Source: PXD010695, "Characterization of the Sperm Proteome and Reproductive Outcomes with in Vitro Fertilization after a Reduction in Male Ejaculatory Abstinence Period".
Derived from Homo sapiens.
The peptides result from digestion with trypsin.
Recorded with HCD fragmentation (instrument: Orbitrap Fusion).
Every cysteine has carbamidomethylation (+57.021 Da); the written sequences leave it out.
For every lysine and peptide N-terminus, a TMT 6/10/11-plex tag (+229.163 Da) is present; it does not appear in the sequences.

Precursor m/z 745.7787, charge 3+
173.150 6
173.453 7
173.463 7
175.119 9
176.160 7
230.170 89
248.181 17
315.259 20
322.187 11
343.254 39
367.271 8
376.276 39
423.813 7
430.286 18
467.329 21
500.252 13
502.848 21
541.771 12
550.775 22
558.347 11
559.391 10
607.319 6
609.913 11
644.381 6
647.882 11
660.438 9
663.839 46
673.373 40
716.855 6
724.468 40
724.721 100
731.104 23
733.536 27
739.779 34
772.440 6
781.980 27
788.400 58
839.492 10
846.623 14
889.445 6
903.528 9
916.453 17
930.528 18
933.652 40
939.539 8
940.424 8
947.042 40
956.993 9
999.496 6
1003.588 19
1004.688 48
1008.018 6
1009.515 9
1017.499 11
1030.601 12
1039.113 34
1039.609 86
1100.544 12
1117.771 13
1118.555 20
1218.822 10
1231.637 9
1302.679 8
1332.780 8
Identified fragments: 230.170 (whole tag); 315.259 (a1); 343.254 (b1); 367.271 (y2++); 376.276 (y1); 423.813 (y3++); 430.286 (b2); 467.329 (y4++); 502.848 (y5++); 558.347 (b3); 559.391 (y6++); 609.913 (y7++); 660.438 (y8++); 673.373 (b4); 724.468 (y9++); 733.536 (y2); 739.779 (precursor-H2O+++); 781.980 (y10++); 788.400 (b5); 839.492 (y11++); 846.623 (y3); 903.528 (y12++); 916.453 (b6); 930.528 (b13++); 933.652 (y4); 947.042 (y13++); 999.496 (b7-H2O); 1004.688 (y5); 1017.499 (b7); 1100.544 (b8-H2O); 1117.771 (y6); 1118.555 (b8); 1218.822 (y7); 1231.637 (b9); 1302.679 (b10)
Interpretation: LSQDDQTTIASLKK, high, 99%
PTMs: only the fixed ones
Formula: C89[13C]12H174N21[15N]3O31
Calculated mass: 2234.3090 Da
Explained intensity: 61%
Bonds covered: 13 of 13
Protein match: Cilia- and flagella-associated protein 58 (CFAP58, Q5T655)
Protein positions: 84-97
Species: Homo sapiens
Observed mass: 2234.314 Da
Order not fixed by the main ion series: none